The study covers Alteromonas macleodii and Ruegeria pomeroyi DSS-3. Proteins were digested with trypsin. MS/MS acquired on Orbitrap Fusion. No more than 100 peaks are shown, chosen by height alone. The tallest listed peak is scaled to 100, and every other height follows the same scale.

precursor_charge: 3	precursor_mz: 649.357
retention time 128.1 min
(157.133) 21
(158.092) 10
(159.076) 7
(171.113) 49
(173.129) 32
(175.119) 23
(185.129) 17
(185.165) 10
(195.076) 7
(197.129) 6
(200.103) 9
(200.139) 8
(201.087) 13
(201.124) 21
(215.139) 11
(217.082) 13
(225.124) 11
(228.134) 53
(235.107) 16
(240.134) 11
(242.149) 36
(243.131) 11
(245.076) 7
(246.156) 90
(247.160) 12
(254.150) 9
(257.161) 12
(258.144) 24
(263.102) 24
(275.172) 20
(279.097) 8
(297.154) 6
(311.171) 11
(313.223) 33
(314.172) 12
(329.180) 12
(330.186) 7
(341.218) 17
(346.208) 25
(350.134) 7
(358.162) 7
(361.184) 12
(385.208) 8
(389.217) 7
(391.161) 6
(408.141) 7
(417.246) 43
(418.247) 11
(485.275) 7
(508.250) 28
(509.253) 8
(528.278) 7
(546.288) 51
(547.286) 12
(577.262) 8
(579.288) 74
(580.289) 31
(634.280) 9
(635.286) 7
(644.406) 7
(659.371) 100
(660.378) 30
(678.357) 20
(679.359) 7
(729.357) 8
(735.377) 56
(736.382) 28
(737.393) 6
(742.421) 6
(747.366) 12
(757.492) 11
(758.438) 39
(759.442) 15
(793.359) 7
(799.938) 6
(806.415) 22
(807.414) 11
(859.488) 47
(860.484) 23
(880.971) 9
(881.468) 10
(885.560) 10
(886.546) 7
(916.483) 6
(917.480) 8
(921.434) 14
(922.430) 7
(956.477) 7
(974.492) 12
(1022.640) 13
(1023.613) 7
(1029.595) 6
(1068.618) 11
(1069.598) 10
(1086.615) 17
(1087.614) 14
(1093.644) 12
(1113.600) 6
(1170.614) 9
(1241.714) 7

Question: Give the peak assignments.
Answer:
659.371 y6
228.134 b3
546.288 y5
171.113 b2
859.488 y8
417.246 y4
758.438 y7
313.223 a4
660.378 y6 13C
346.208 y3
258.144 y2-NH3
860.484 y8 13C
275.172 y2
341.218 b4
1086.615 y11
759.442 y7 13C
1087.614 y11 13C
747.366 b8
314.172 int. LEA
257.161 y2-H2O
329.180 y3-NH3
974.492 b11
547.286 y5 13C
418.247 y4 13C
1170.614 b13-H2O
917.480 b10
385.208 int. LEAA
729.357 b8-H2O
200.139 a3
956.477 b11-H2O
350.134 int. FDS
528.278 y5-H2O
1029.595 y10

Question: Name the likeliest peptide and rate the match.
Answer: AVGIFDSGLGGLTVLEAAQK, confident
Likely also present: LQFDMSAETDAGVAFDAR (3+, m/z 648.63): y1 175.119, b2 242.149, y2 246.156, y3 361.184, b3 389.217, y4 508.250, y5 579.288, b5 635.286, y6 678.357, y7 735.377, b7 793.359, y8 806.415